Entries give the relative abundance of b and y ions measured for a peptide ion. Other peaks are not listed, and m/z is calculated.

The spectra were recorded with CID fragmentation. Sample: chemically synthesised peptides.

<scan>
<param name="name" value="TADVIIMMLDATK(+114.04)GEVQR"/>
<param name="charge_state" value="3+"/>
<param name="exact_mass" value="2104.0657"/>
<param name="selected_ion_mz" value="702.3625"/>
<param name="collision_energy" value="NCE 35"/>
<masses>288.119 303.178 387.187 402.246 415.728 466.251 500.271 501.770 531.289 559.283 588.310 613.356 615.826 681.346 744.396 746.866 759.389 787.899 803.408 830.448 859.950 875.437 901.955 909.484 931.496 966.998 988.521 1002.533 1103.547 1117.560</masses>
<heights>11 2 11 7 6 4 11 5 2 12 16 9 9 21 4 19 2 2 37 3 42 5 2 19 10 100 3 5 2 2</heights>
<label>"b3" "y2" "b4" "y3" "y6++" "y7++" "b5" "y8++" "y4" "y9++" "y5" "b6" "y10++" "y11++" "b7" "y12++" "b13++" "b14++" "y13++" "y6" "y14++" "b8" "b16++" "y15++" "y7" "y16++" "b9" "y8" "b10" "y9"</label>
</scan>

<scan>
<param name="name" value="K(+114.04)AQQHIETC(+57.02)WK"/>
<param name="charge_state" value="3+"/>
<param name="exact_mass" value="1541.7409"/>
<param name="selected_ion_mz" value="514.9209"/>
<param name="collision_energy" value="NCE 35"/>
<masses>147.113 221.624 285.653 297.639 314.182 333.192 354.183 362.160 410.725 418.702 442.241 475.246 487.232 493.223 525.770 551.261 570.299 594.270 615.290 650.809 698.825 707.358 723.313 820.442 836.397 949.485 973.456 1050.533</masses>
<heights>2 1 1 6 22 9 54 1 62 16 15 17 39 12 6 13 12 50 48 62 22 42 100 2 46 2 4 1</heights>
<label>"y1" "b3++" "b4++" "y4++" "b2" "y2" "b5++" "y5++" "b6++" "y6++" "b3" "b7++" "y7++" "y3" "b8++" "y8++" "b4" "y4" "y9++" "y10++" "b10++" "b5" "y5" "b6" "y6" "b7" "y7" "b8"</label>
</scan>

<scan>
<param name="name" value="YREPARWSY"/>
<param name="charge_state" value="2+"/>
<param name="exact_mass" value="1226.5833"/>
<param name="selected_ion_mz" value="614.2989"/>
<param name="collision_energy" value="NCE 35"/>
<masses>182.081 269.113 273.637 320.172 387.206 449.214 455.193 480.246 523.762 532.767 546.267 617.304 682.331 773.405 779.383 908.426 1046.517</masses>
<heights>1 3 1 9 12 15 1 3 15 100 2 2 1 2 41 16 1</heights>
<label>"y1" "y2" "b4++" "b2" "b6++" "b3" "y3" "b7++" "b8++" "y8++" "b4" "b5" "y5" "b6" "y6" "y7" "b8"</label>
</scan>

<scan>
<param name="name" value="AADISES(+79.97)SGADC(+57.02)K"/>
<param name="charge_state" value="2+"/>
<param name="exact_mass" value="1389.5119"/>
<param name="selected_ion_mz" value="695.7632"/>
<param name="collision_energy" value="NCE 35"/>
<masses>258.108 307.143 371.193 402.633 422.170 458.225 467.155 493.208 510.671 550.229 567.213 587.267 624.726 637.261 660.245 754.266 804.259 841.298 898.319 933.302 969.356 1020.334 1084.383 1133.418 1244.414 1248.445</masses>
<heights>28 37 11 3 26 12 1 11 2 24 14 100 19 30 19 3 68 3 5 54 10 43 22 10 22 7</heights>
<label>"b3" "y2" "b4" "y7++" "y3" "b5" "y8++" "y4" "y9++" "y5" "y10++" "b6" "y11++" "y6" "y12++" "b7" "y7" "b8" "b9" "y8" "b10" "y9" "b11" "y10" "b12" "y11"</label>
</scan>

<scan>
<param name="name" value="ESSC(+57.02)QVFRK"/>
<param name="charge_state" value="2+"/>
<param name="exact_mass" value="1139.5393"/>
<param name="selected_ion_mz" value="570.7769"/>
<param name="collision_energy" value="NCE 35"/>
<masses>303.214 419.224 450.282 462.740 497.724 506.256 549.351 677.409 837.440 924.472 994.441</masses>
<heights>33 17 58 75 17 100 50 25 17 17 25</heights>
<label>"y2" "y6++" "y3" "y7++" "b8++" "y8++" "y4" "y5" "y6" "y7" "b8"</label>
</scan>

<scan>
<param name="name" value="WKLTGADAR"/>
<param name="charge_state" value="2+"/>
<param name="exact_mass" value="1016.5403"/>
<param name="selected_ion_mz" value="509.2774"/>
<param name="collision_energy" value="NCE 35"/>
<masses>175.119 246.156 315.182 361.183 416.238 428.266 432.220 489.242 529.313 586.335 590.289 657.372 703.373 772.399 831.468 843.436</masses>
<heights>2 57 22 5 96 14 2 14 3 2 35 2 100 58 19 1</heights>
<label>"y1" "y2" "b2" "y3" "y8++" "b3" "y4" "y5" "b4" "b5" "y6" "b6" "y7" "b7" "y8" "b8"</label>
</scan>

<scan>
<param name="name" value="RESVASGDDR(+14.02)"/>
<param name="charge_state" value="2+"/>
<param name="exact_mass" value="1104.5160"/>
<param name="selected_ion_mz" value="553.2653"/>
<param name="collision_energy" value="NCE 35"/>
<masses>189.135 272.148 286.151 304.162 373.183 459.202 472.251 475.215 476.210 563.242 634.279 687.342 733.348 802.369 820.380 917.396 949.422</masses>
<heights>16 1 2 66 2 4 3 16 4 1 1 1 4 100 4 23 3</heights>
<label>"y1" "b5++" "b2" "y2" "b3" "b9++" "b4" "y9++" "y4" "y5" "y6" "b7" "y7" "b8" "y8" "b9" "y9"</label>
</scan>

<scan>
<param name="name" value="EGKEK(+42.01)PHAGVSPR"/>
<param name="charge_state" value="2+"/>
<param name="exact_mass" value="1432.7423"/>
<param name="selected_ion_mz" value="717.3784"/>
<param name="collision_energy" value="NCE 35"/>
<masses>272.172 315.166 359.204 362.198 410.725 444.209 458.272 495.778 515.294 560.299 586.331 614.314 624.346 630.323 652.857 723.390 820.442 848.426 919.463 976.485 990.548 1075.553 1119.591 1162.585 1259.638</masses>
<heights>5 2 15 3 2 5 2 2 16 2 16 32 18 1 28 5 100 4 8 1 20 12 12 2 2</heights>
<label>"y2" "b3" "y3" "y7++" "y8++" "b4" "y4" "y9++" "y5" "y10++" "y6" "b5" "y11++" "b12++" "y12++" "y7" "y8" "b7" "b8" "b9" "y9" "b10" "y10" "b11" "b12"</label>
</scan>

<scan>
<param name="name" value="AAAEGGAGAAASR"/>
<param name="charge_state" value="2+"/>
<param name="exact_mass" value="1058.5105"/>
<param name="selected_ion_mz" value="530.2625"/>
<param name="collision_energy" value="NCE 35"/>
<masses>175.119 214.119 262.151 333.188 343.161 359.186 400.183 404.225 423.707 457.204 459.225 475.262 494.744 585.263 603.321 656.300 660.342 717.364 727.337 798.374 846.406 885.406 917.444</masses>
<heights>3 11 15 21 39 3 5 32 16 11 82 31 19 15 21 13 34 100 18 16 19 6 6</heights>
<label>"y1" "b3" "y2" "y3" "b4" "y9++" "b5" "y4" "y10++" "b6" "y11++" "y5" "y12++" "b8" "y7" "b9" "y8" "y9" "b10" "b11" "y10" "b12" "y11"</label>
</scan>

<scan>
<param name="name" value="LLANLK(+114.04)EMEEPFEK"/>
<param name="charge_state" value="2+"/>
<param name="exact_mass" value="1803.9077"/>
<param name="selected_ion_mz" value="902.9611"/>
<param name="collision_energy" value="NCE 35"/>
<masses>276.155 298.213 412.255 423.224 455.205 519.726 520.277 525.340 640.795 643.326 649.319 691.853 697.337 754.359 765.387 767.477 778.362 789.877 829.908 846.419 909.402 1027.560 1038.445 1156.603 1280.583 1285.646 1382.698 1393.667 1507.710 1529.767 1578.747 1658.809</masses>
<heights>3 2 9 5 1 1 100 11 5 1 34 1 10 42 3 35 25 46 3 42 12 14 60 25 44 49 1 13 6 4 6 8</heights>
<label>"y2" "b3" "b4" "y3" "y7++" "y8++" "y4" "b5" "y9++" "b10++" "y5" "b11++" "y10++" "y11++" "b12++" "b6" "y6" "y12++" "b13++" "y13++" "y7" "b8" "y8" "b9" "y9" "b10" "b11" "y10" "y11" "b12" "y12" "b13"</label>
</scan>

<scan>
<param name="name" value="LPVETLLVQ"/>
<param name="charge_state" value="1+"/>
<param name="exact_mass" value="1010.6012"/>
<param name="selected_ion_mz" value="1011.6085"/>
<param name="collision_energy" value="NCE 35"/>
<masses>310.213 359.229 439.255 472.313 540.303 573.361 653.387 702.403 766.471 865.539 898.524</masses>
<heights>2 1 8 1 22 3 46 45 49 100 3</heights>
<label>"b3" "y3" "b4" "y4" "b5" "y5" "b6" "y6" "b7" "b8" "y8"</label>
</scan>